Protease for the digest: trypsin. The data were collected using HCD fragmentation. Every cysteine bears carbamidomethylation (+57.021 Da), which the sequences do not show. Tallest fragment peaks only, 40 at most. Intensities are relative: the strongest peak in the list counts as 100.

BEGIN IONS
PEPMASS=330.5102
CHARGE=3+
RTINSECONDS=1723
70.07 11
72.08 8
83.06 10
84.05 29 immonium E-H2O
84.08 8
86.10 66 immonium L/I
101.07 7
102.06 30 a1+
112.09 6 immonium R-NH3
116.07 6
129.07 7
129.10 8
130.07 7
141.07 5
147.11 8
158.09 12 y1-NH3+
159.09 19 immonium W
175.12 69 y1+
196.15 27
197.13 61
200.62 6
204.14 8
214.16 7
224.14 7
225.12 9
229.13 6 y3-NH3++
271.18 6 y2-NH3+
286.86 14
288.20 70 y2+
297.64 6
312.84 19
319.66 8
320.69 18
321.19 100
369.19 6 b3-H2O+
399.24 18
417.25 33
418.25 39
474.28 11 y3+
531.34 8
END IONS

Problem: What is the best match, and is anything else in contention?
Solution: ERTEWIR - 90%

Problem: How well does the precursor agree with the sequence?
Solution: m/z calculated: 330.5103. Resulting error: -0.3 ppm.

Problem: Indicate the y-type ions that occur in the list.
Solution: y1, y2 and y3.